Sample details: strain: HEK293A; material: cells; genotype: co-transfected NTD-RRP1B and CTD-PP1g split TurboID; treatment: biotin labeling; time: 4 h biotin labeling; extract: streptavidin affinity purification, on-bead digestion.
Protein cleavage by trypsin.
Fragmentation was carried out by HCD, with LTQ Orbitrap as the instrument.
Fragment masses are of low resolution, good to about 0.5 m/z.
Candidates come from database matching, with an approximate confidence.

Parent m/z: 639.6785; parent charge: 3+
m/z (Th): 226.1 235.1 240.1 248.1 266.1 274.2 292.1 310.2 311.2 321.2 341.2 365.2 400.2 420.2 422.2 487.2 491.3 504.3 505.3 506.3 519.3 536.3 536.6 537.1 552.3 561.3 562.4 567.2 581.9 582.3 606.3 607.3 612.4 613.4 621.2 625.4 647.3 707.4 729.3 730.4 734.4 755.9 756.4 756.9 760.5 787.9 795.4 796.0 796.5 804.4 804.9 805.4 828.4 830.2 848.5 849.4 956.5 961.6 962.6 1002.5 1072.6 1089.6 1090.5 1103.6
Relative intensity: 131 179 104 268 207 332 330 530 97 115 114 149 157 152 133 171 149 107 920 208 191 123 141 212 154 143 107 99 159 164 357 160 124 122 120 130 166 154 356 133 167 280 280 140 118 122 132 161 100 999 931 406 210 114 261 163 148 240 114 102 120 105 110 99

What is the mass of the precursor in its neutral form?
1916.014 Da, where the mass equals 3 times (m/z − 1.00728).

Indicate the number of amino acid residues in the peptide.
19 residues.

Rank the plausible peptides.
1. ATHPPGPAVQLNKTPSSSK (prob. 0.99)

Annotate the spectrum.
804.4 [y16++] | 505.3 [y5] | 310.2 [b3] | 606.3 [y6] | 729.3 [b8] | 292.1 [b3-H2O] | 848.5 [y8] | 961.6 [y9] | 828.4 [b9] | 506.3 [y5 M+1] | 734.4 [y7] | 849.4 [y8 M+1] | 607.3 [y6 M+1] | 707.4 [y14++ or b14++] | 365.2 [b8++] | 956.5 [b10] | 561.3 [b6] | 730.4 [b8 M+1] | 1072.6 [y10-NH3] | 321.2 [y3] | 962.6 [y9 M+1] | 504.3 [b5] | 1089.6 [y10]

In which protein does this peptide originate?
Ribosomal RNA processing protein 1 homolog B (RRP1B, Q14684), residues 664 to 682.

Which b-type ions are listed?
b3, b5, b6, b8, b9 and b10.